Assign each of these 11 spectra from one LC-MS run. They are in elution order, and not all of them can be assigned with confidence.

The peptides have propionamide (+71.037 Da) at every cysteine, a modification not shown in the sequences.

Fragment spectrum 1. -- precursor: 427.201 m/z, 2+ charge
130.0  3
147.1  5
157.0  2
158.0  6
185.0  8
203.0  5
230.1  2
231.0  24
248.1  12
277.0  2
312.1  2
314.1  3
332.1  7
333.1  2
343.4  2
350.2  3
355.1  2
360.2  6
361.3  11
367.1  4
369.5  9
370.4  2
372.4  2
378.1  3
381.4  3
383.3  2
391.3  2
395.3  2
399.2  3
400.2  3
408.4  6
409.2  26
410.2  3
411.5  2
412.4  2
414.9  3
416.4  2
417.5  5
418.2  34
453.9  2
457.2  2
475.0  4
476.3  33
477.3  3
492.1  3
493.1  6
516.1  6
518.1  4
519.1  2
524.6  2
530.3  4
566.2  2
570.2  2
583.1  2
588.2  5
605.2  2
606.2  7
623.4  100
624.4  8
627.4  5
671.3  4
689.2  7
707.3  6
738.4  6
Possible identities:
- N[Deamidated]DFDLTK	0.99
Matched intensity: 65%
Bond coverage: 6 of 6
Ions assigned: 130.0 -> y1-NH3, 147.1 -> y1, 203.0 -> a2, 231.0 -> b2, 248.1 -> y2, 350.2 -> a3, 361.3 -> y3, 369.5 -> y6++, 378.1 -> b3, 418.2 -> precursor-H2O++, 475.0 -> b4-H2O, 476.3 -> y4, 477.3 -> y4 M+1, 493.1 -> b4, 588.2 -> b5-H2O, 606.2 -> b5, 623.4 -> y5, 624.4 -> y5 M+1, 689.2 -> b6-H2O, 707.3 -> b6, 738.4 -> y6

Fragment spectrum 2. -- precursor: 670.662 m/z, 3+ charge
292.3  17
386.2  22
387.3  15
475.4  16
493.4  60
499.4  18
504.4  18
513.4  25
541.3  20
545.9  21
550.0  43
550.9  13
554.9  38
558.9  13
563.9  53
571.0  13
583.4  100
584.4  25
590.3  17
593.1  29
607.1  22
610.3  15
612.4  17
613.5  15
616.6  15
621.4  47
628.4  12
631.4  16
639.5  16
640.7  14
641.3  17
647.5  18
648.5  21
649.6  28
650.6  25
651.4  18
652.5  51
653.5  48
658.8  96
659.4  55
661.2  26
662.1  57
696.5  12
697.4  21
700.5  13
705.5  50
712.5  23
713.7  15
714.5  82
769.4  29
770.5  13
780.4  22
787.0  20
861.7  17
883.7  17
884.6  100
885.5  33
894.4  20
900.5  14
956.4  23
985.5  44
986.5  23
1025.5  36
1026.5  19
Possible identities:
- TNHAGGIEGGMTN[Deamidated]GEPVVLR	0.95
Matched intensity: 46%
Bond coverage: 8 of 19
Ions assigned: 292.3 -> y5++, 387.3 -> y3, 493.4 -> y9++, 513.4 -> b11++, 554.9 -> b12-H2O++, 558.9 -> y10++, 563.9 -> b12++, 583.4 -> y5, 584.4 -> y5 M+1, 612.4 -> b13-H2O++, 621.4 -> b13++, 712.5 -> y6, 714.5 -> b15++, 769.4 -> y7, 770.5 -> y7 M+1, 780.4 -> b8, 884.6 -> y8, 885.5 -> y8 M+1, 894.4 -> b10, 985.5 -> y9, 986.5 -> y9 M+1, 1025.5 -> b11, 1026.5 -> b11 M+1

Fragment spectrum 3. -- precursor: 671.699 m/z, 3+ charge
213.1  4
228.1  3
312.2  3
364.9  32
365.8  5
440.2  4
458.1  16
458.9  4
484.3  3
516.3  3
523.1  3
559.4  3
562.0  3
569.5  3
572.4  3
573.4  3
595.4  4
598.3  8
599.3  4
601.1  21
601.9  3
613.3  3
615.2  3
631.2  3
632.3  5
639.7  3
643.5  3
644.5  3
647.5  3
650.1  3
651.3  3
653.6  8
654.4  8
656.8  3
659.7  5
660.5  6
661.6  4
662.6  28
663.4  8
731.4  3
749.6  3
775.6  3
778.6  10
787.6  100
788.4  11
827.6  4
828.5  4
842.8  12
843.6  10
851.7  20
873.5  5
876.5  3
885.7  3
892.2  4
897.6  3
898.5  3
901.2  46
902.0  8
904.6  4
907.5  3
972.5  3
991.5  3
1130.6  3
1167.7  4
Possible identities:
- VIVQPEKIN[Deamidated]DTDTTVLAR	0.95
Matched intensity: 51%
Bond coverage: 9 of 17
Ions assigned: 213.1 -> b2, 228.1 -> y2-H2O, 312.2 -> b3, 458.1 -> y4, 458.9 -> y4 M+1, 559.4 -> y5, 569.5 -> b10++, 601.1 -> y16+++, 660.5 -> y6, 778.6 -> b14++ or y14-H2O++, 787.6 -> y14++, 842.8 -> y15-H2O++ or y15-NH3++, 851.7 -> y15++, 876.5 -> y8, 901.2 -> y16++, 907.5 -> b8, 991.5 -> y9

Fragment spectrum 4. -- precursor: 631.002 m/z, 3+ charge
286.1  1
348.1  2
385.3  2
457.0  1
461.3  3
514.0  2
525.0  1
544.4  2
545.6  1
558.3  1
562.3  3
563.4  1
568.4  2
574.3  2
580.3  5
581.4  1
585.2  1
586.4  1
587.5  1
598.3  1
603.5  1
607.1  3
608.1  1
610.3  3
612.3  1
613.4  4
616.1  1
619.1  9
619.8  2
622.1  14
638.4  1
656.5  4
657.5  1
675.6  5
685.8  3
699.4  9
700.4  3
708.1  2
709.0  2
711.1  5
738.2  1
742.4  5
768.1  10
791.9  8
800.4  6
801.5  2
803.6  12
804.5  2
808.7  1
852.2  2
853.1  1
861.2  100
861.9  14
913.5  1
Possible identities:
- AVDANAITVN[Deamidated]NKVYELR	0.75
- AVDANAITVNN[Deamidated]KVYELR	0.20
Same sequence; the site is what is uncertain.
Ions assigned under the best match: 461.3 -> y7++, 562.3 -> y4-H2O, 563.4 -> y4-H2O M+1, 580.3 -> y4, 581.4 -> y4 M+1, 607.1 -> b12++, 619.1 -> y10++, 656.5 -> b13++, 675.6 -> y11++, 711.1 -> y12++, 768.1 -> y13++, 803.6 -> y14++, 861.2 -> y15++

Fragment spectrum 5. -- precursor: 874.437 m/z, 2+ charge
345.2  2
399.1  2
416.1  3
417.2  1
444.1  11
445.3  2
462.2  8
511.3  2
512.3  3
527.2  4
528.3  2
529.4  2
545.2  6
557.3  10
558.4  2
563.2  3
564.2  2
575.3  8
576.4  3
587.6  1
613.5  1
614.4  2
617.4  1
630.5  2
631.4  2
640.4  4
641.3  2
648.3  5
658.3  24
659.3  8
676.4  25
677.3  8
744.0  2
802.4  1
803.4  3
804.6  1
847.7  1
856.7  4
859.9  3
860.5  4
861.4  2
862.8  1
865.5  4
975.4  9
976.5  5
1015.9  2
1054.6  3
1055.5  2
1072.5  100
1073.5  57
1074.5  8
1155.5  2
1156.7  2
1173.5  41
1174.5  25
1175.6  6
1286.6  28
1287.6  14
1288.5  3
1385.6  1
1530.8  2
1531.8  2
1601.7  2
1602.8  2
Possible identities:
- GGFTVITPN[Deamidated]GGENWVAK	0.95
Matched intensity: 81%
Bond coverage: 9 of 16
Ions assigned: 345.2 -> b4-H2O, 444.1 -> b5-H2O, 445.3 -> b5-H2O M+1, 462.2 -> b5, 557.3 -> b6-H2O, 558.4 -> b6-H2O M+1, 575.3 -> b6, 576.4 -> b6 M+1, 617.4 -> y5, 648.3 -> a7, 658.3 -> b7-H2O, 676.4 -> b7, 677.3 -> b7 M+1, 744.0 -> y14++, 803.4 -> y7, 804.6 -> y7 M+1, 865.5 -> precursor-H2O++, 975.4 -> y9, 976.5 -> y9 M+1, 1054.6 -> y10-H2O, 1072.5 -> y10, 1073.5 -> y10 M+1, 1155.5 -> y11-H2O, 1173.5 -> y11, 1174.5 -> y11 M+1, 1286.6 -> y12, 1287.6 -> y12 M+1, 1530.8 -> b15, 1531.8 -> b15 M+1, 1601.7 -> b16, 1602.8 -> b16 M+1

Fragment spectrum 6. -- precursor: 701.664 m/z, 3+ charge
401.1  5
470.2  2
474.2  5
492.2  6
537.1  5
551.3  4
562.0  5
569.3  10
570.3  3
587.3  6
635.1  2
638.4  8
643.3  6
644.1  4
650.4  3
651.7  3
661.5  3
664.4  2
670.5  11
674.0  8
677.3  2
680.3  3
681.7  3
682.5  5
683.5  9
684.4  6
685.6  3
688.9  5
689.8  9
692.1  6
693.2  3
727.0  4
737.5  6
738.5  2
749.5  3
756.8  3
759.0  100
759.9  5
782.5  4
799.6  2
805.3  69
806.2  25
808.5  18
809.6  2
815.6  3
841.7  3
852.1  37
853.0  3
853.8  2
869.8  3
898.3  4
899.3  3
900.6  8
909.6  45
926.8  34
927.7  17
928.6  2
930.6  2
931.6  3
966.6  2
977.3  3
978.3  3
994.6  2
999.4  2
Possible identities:
- N[Deamidated]GLDSVIGAM[Oxidation]EFDSPQHLR	0.95
Matched intensity: 44%
Bond coverage: 8 of 18
Ions assigned: 401.1 -> b4, 569.3 -> b6-H2O, 587.3 -> b6, 650.4 -> y5, 674.0 -> y11++, 683.5 -> b7-NH3 or b13++, 737.5 -> y6, 738.5 -> y6 M+1, 759.0 -> y13++, 808.5 -> y14++, 852.1 -> y15++, 909.6 -> y16++, 999.4 -> y8

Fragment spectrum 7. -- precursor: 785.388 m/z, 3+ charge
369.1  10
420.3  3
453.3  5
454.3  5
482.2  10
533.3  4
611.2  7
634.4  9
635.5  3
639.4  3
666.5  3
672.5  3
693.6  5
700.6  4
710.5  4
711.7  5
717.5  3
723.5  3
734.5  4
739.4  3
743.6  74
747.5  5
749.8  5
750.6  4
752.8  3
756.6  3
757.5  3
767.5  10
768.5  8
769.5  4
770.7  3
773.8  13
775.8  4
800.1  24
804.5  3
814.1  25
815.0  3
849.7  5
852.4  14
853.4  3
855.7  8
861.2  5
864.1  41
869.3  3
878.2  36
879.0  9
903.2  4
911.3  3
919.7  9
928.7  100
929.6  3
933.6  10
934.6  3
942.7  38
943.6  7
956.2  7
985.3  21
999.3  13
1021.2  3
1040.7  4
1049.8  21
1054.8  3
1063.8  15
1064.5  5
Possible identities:
- EVEIEGAGALHEGEWITLN[Deamidated]GTK	0.95
Matched intensity: 25%
Bond coverage: 10 of 21
Ions assigned: 420.3 -> y4, 453.3 -> b4-H2O, 533.3 -> y5, 634.4 -> y6, 635.5 -> y6 M+1, 747.5 -> y7, 804.5 -> b15++, 814.1 -> y15++, 878.2 -> y17++, 933.6 -> y8, 934.6 -> y8 M+1, 942.7 -> y18++, 999.3 -> y19++, 1063.8 -> y20++

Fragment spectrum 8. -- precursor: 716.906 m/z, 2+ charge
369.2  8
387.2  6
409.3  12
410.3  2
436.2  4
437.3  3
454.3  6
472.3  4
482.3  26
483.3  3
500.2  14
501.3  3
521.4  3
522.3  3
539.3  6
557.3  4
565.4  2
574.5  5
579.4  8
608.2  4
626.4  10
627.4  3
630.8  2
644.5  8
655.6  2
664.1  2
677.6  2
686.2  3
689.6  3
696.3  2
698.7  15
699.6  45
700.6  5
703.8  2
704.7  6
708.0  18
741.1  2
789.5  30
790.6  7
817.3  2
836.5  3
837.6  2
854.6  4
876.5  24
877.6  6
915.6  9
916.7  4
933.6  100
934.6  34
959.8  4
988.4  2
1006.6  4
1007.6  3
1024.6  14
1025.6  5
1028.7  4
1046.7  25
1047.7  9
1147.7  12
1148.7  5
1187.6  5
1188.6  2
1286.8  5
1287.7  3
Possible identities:
- N[Deamidated]GLTLGSPIGLYVK	0.98
Matched intensity: 78%
Bond coverage: 10 of 13
Ions assigned: 369.2 -> b4-H2O, 387.2 -> b4, 409.3 -> y3, 410.3 -> y3 M+1, 472.3 -> a5, 482.3 -> b5-H2O, 500.2 -> b5, 501.3 -> b5 M+1, 522.3 -> y4, 539.3 -> b6-H2O, 557.3 -> b6, 574.5 -> y11++, 579.4 -> y5, 626.4 -> b7-H2O, 644.5 -> b7, 708.0 -> precursor-H2O++, 789.5 -> y7, 790.6 -> y7 M+1, 836.5 -> b9-H2O, 854.6 -> b9, 876.5 -> y8, 877.6 -> y8 M+1, 915.6 -> y9-H2O, 916.7 -> y9-H2O M+1, 933.6 -> y9, 934.6 -> y9 M+1, 1006.6 -> b11-H2O, 1024.6 -> b11, 1025.6 -> b11 M+1, 1028.7 -> y10-H2O, 1046.7 -> y10, 1047.7 -> y10 M+1, 1147.7 -> y11, 1148.7 -> y11 M+1, 1187.6 -> b12, 1188.6 -> b12 M+1, 1286.8 -> b13, 1287.7 -> b13 M+1

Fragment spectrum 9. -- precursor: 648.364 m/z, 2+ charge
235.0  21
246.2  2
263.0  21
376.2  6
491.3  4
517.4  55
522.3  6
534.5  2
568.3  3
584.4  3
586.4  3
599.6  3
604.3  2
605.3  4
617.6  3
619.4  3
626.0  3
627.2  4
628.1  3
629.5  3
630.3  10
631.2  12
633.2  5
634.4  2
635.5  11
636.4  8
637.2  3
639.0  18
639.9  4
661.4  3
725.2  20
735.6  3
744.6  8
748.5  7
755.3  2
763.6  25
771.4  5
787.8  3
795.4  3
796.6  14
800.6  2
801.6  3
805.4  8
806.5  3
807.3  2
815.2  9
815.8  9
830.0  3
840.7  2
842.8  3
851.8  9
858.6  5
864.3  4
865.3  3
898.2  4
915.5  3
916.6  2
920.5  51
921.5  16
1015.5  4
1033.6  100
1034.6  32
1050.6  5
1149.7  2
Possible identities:
- YVLN[Deamidated]GLLFEVK	0.99
Matched intensity: 59%
Bond coverage: 9 of 10
Ions assigned: 235.0 -> a2, 246.2 -> y2, 263.0 -> b2, 376.2 -> b3, 491.3 -> b4, 517.4 -> y9++, 522.3 -> y4, 635.5 -> y5, 661.4 -> b6, 748.5 -> y6, 805.4 -> y7, 806.5 -> y7 M+1, 920.5 -> y8, 921.5 -> b8, 1015.5 -> y9-H2O, 1033.6 -> y9, 1034.6 -> y9 M+1, 1050.6 -> b9, 1149.7 -> b10

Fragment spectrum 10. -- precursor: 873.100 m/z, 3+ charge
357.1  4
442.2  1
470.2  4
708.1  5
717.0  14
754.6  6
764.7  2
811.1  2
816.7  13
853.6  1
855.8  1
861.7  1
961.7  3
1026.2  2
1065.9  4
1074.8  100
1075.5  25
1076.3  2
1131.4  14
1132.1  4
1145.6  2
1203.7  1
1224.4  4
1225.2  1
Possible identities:
- GIWLPECGYLPGDDDILKEN[Deamidated]GIK	0.75
- other	0.25
Ions assigned: 357.1 -> b3, 470.2 -> b4, 708.1 -> y13++, 717.0 -> y19+++, 754.6 -> y20+++, 816.7 -> y21+++, 961.7 -> y17++, 1074.8 -> y19++, 1131.4 -> y20++, 1145.6 -> y10, 1203.7 -> b10, 1224.4 -> y21++

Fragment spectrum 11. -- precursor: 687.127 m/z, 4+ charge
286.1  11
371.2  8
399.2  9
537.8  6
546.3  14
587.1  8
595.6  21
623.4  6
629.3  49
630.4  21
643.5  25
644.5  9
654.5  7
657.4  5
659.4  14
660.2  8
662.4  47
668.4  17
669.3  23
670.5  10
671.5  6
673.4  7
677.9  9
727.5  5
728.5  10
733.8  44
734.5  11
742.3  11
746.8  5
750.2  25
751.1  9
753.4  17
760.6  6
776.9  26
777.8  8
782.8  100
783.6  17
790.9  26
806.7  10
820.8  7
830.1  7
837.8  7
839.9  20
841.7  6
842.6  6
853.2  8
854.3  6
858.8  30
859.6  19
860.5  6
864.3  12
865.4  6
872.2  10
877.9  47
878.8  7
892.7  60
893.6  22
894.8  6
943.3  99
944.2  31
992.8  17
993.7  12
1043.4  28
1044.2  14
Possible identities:
- IGDIFLTVTGDINVIRPEHFLVM[Oxidation]K as its M+2 isotope	0.95
Matched intensity: 60%
Bond coverage: 12 of 23
Ions assigned: 286.1 -> b3, 371.2 -> a4, 399.2 -> b4, 546.3 -> b5, 595.6 -> y15+++, 629.3 -> y16+++, 643.5 -> y10++, 659.4 -> b6, 660.2 -> b6 M+1, 662.4 -> y17+++, 733.8 -> y19+++, 742.3 -> b7-H2O, 750.2 -> y12++, 760.6 -> b7, 782.8 -> y20+++, 806.7 -> y13++, 858.8 -> y22+++, 864.3 -> y14++ or b16++, 877.9 -> y23+++, 892.7 -> y15++, 943.3 -> y16++, 992.8 -> y17++, 1043.4 -> y18++

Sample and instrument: Recorded for this sample: run type: fraction series; organism: Methanosaeta and Candidatus Velamenicoccus archaeovorus (enrichment culture); material: cells; medium: methanogenic medium with limonene as carbon source; extract: 10 000 S pellet (10kS cells); fraction: gel slice 02. Protease for the digest: trypsin. Tandem mass spectra were obtained on LTQ Orbitrap Velos by means of CID fragmentation. Expect fragment mass errors of up to 0.5 m/z.